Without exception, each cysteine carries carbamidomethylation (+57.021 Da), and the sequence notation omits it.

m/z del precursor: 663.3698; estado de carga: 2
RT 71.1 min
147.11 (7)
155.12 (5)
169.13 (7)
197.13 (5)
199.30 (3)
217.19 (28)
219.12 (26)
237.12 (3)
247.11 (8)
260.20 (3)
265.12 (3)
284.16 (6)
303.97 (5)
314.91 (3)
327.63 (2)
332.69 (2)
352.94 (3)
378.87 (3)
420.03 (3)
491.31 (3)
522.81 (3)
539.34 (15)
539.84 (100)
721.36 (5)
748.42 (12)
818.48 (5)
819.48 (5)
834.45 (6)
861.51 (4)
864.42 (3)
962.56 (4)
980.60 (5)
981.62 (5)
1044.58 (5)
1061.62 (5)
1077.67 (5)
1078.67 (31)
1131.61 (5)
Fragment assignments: y1 +K (147.11) | y8 (748.42) | y9 +L (861.51) | y10 +T (962.56) | y11 +V (1061.62) | b2 +YT (265.12) | b2-H2O (247.11) | a2 (237.12)
Call: YTVTLGGTSLSVK
Conf.: fairly high
Modified residues: none | Calculated mass: 1324.7238 Da | Precursor error: +0.9 ppm | Matched intensity: 13% | Backbone bonds with an ion: 5 of 12 | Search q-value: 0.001 | Organism: Danio rerio | Measured neutral mass: 1324.725 Da | Stretches of unproven order: Y1-T2, G6-V12

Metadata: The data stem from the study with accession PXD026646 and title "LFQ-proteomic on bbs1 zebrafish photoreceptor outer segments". This sample is of Danio rerio origin. The sample: material: photoreceptor outer segments (retina); genotype: bbs1 knockout; time: adult, 5 months; extract: sucrose gradient enriched outer segments. Proteins were subjected to digestion with trypsin. Instrument: Q Exactive HF (fragmentation by HCD).